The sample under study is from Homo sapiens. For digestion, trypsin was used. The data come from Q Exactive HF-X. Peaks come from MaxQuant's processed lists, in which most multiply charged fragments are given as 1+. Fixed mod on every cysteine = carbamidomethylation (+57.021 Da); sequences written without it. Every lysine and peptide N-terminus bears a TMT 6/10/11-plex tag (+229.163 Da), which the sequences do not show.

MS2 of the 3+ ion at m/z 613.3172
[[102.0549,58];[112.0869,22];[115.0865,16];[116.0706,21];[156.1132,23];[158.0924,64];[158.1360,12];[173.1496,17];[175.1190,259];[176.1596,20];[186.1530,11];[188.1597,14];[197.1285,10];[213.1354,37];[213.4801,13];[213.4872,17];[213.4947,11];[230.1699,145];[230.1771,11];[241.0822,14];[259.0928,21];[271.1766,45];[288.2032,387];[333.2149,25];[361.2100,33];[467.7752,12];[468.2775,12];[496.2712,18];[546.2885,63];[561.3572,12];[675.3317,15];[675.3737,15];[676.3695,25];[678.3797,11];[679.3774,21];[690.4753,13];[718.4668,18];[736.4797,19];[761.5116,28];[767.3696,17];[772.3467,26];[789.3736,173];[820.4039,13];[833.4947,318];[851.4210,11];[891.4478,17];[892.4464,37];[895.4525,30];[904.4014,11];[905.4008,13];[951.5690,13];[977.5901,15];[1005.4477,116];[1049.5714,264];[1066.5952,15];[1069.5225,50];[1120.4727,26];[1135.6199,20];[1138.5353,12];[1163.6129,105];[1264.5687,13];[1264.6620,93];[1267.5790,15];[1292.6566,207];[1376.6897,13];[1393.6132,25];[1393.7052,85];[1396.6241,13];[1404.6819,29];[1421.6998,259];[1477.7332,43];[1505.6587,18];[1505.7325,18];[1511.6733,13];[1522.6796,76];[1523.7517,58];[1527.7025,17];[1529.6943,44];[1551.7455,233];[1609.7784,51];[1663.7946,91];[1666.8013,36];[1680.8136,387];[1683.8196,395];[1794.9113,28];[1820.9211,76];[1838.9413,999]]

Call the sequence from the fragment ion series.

The precursor at m/z 613.3172 with charge 3+ has a neutral mass of 1836.930 Da.

y ladder from the C-terminus, baseline water + proton = 19.018:
y1 175.1190: +156.1012 = R
y2 288.2032: +113.0842 = L/I
y4 546.2885: +258.0853 = perhaps E + E
y5 675.3317: +129.0432 = E
y6 789.3736: +114.0419 = N
y7 904.4014: +115.0278 = D
y8 1005.4477: +101.0463 = T
y9 1120.4727: +115.0250 = D
y10 1477.7332: +357.2605 = K(+229.16)
How far from the last y ion to MH+? 360.20 = M with the terminal +229.16

b ions: N-terminus first, starting mass one proton (1.007):
b1 361.2100: +360.2027 = M with the terminal +229.16
b2 718.4668: +357.2568 = K(+229.16)
b3 833.4947: +115.0279 = D
b5 1049.5714: +216.0767 = possibly D + T, or E + S (order not shown)
b6 1163.6129: +114.0415 = N
b7 1292.6566: +129.0437 = E
b8 1421.6998: +129.0432 = E
Between the last b ion and the whole peptide (MH+ - H2O): 398.23 = a stretch that the mass alone does not identify

Joining the ladders at b 1421.6998 and y 288.2032: 129.04 = E

The matched sequence, MKDTDNEEEIR, has a theoretical mass of 1836.929 Da. Note that the steps do not separate L from I.

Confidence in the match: very strong, 99%
Fragment matches: 102.0549 Imm-E; 112.0869 Imm-R-NH3; 158.0924 y1-NH3; 175.1190 y1; 230.1699 intact tag; 241.0822 internal EE-H2O; 259.0928 internal EE; 271.1766 y2-NH3; 288.2032 y2; 333.2149 a1; 361.2100 b1; 467.7752 b4²⁺; 468.2775 b4²⁺ isotope; 546.2885 y4; 675.3317 y5; 690.4753 a2; 718.4668 b2; 772.3467 y6-NH3; 789.3736 y6; 833.4947 b3; 904.4014 y7; 1005.4477 y8; 1049.5714 b5; 1120.4727 y9; 1135.6199 a6; 1163.6129 b6; 1264.6620 a7; 1292.6566 b7; 1393.7052 a8; 1404.6819 b8-NH3; 1421.6998 b8; 1477.7332 y10